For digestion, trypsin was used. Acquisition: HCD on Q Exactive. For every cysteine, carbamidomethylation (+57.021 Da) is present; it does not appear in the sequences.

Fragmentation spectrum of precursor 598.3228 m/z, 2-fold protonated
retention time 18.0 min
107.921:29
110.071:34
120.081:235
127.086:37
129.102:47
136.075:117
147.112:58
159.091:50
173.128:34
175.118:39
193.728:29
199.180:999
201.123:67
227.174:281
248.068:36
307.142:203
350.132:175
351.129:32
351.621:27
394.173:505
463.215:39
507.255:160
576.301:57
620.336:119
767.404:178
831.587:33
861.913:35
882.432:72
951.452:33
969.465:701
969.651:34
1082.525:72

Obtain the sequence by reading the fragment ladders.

The precursor m/z of 598.3228 at charge 2+ translates to a neutral mass of 1194.631 Da.

We read the y series from the C-terminus, starting from water plus a proton (19.018):
y1 147.112: +128.094 = K
y2 307.142: +160.030 = C(+57.02)
y3 394.173: +87.031 = S
y4 507.255: +113.082 = L/I
y5 620.336: +113.081 = L/I
y6 767.404: +147.068 = F
y7 882.432: +115.028 = D
y8 969.465: +87.033 = S
MH+ minus the last y ion: 226.17 = a mass that would fit L/I + L/I

b series, N-terminal end first, starting from the mass of a proton (1.007):
b2 227.174: +226.167 = a mass that would fit L/I + L/I
b ion 576.301: +349.127 = a gap that could be W + Y

Together the steps give {226.167}SDFLLSCK, with each open stretch written as its mass. L = Leu or Ile.

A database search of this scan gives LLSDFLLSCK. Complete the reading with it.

226.167 = LL (calculated 226.168)
Its calculated mass is 1194.632 Da, and the precursor gives 1194.631.

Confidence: secure
Assigned peaks: 120.081 (immonium F), 129.102 (y(1)-H2O), 147.112 (y(1)), 173.128 (internal LS-CO), 199.180 (a(2)), 201.123 (internal LS), 227.174 (b(2)), 248.068 (internal SC), 307.142 (y(2)), 350.132 (internal SDF), 394.173 (y(3)), 463.215 (internal LSDF), 507.255 (y(4)), 576.301 (b(5)), 620.336 (y(5)), 767.404 (y(6)), 882.432 (y(7)), 951.452 (y(8)-H2O), 969.465 (y(8))